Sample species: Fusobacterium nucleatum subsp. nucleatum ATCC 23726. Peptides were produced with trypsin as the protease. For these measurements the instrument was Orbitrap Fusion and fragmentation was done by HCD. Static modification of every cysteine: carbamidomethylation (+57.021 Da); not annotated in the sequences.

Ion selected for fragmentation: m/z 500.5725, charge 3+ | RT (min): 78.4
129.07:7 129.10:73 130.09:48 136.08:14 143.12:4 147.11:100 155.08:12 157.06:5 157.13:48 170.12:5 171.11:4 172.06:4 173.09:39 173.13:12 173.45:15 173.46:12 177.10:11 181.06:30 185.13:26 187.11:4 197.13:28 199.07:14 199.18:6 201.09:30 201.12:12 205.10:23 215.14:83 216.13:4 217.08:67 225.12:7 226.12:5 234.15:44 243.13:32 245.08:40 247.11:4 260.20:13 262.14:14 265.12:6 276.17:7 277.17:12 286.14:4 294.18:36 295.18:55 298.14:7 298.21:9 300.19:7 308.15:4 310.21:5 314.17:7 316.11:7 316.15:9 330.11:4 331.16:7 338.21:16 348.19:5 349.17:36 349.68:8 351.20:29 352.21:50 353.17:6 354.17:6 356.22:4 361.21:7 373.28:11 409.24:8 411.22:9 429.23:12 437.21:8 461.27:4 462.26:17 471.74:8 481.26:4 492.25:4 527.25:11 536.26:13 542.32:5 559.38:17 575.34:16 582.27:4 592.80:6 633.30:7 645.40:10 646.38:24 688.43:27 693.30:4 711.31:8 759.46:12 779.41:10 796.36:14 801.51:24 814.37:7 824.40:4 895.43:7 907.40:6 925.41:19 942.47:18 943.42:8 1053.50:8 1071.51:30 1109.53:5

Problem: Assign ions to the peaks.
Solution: {"147.11": "y(1) +K", "262.14": "y(2) +D", "361.21": "y(3) +V", "779.41": "y(6) +FRD", "942.47": "y(7) +Y", "471.74": "y(7)++", "1071.51": "y(8) +E", "536.26": "y(8)++", "592.80": "y(9)++ +I", "245.08": "b(2) +DE", "316.11": "b(3) +A", "129.10": "y(1)-H2O", "130.09": "y(1)-NH3", "1053.50": "y(8)-H2O", "527.25": "y(8)-H2O++", "217.08": "a(2)", "314.17": "internal EAI", "582.27": "internal YFRD", "136.08": "imm(Y)"}

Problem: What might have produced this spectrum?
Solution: DEAIEYFRDVDK, probability 99%